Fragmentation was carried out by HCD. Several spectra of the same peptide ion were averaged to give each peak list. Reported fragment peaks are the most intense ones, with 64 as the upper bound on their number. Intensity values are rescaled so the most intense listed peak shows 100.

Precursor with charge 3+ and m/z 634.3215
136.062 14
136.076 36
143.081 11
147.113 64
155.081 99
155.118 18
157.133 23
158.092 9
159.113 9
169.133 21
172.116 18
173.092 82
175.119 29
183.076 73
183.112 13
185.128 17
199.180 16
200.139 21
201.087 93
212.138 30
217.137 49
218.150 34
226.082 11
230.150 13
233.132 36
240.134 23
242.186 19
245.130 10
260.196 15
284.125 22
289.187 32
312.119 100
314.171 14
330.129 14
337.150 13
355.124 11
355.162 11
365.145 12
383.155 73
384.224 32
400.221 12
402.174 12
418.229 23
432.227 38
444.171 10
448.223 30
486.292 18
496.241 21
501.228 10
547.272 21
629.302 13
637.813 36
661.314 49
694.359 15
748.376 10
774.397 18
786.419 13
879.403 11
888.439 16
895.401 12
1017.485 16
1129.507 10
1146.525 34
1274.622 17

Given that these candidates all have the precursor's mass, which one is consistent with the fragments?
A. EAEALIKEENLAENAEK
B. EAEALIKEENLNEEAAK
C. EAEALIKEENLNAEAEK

Result: B, EAEALIKEENLNEEAAK.

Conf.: 99%
Annotation: AA internal 143.081, y1 147.113, AL-CO internal 157.133, a2 173.092, b2-H2O 183.076, AL internal 185.128, y2-H2O 200.139, b2 201.087, y2 218.150, IK internal 242.186, y3 289.187, b3-H2O 312.119, EAL internal 314.171, b3 330.129, b4-H2O 383.155, y4-H2O 400.221, y4 418.229, NEEA internal 444.171, b5-H2O 496.241, KEEN internal 501.228, y5 547.272, y11-NH3(2+) 629.302, y11(2+) 637.813, y6 661.314, y12(2+) 694.359, y7 774.397, y14(2+) 786.419, y8 888.439, y9 1017.485, y10-NH3 1129.507, y10 1146.525, y11 1274.622